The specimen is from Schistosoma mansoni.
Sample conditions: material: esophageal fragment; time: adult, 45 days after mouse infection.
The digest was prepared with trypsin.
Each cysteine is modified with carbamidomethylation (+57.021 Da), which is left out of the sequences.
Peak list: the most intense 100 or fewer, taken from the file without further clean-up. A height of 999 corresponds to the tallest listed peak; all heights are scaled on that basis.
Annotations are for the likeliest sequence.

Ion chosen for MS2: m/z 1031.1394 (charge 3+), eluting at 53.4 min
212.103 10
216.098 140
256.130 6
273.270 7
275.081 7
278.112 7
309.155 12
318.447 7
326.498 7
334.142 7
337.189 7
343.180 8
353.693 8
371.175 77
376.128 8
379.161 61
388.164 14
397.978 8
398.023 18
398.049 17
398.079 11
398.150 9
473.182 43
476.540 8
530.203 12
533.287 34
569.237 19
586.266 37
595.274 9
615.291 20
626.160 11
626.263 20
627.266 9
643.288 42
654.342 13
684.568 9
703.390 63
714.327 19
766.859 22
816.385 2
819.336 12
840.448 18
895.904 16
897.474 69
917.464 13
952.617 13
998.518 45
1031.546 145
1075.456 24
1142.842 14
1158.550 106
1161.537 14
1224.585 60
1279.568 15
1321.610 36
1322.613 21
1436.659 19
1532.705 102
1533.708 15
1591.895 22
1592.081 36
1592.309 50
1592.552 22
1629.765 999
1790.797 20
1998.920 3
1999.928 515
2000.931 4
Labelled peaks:
| m/z | ion |
|---|---|
| 533.29 | y4 |
| 703.39 | y6 +GI |
| 840.45 | y7 +H |
| 897.47 | y8 +G |
| 998.52 | y9 +T |
| 1158.55 | y10 +C |
| 1321.61 | y11 +Y |
| 1532.71 | y13 +PN |
| 766.86 | y13^2 |
| 1629.77 | y14 +P |
| 1999.93 | y17 +PLC |
| 216.10 | b2 +TN |
| 379.16 | b3 +Y |
| 586.27 | b6-H2O |
| 1075.46 | b10-NH3 |
| 212.10 | int PN |
| 256.13 | int GPT |
| 275.08 | int CN |
| 278.11 | int NY |
| 309.16 | int PPN |
| 371.18 | int PLC |
| 376.13 | int TCN |
| 388.16 | int CNI |
| 473.18 | int PTCN |
| 1322.61 | y11 iso1 |
| 1533.71 | y13 iso1 |
| 2000.93 | y17 iso1 |
Interpretation: TNYAGPTCNIPLCPPNYCTGHGICVVR
Match confidence: good
Share of listed intensity explained: 76% | Cleavages seen: 12 of 26 | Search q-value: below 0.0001 | Neutral mass: 3090.396 Da | Stretches of unproven order: T1-N2, A4-I10, P11-C13, P15-N16, G22-I23, C24-R27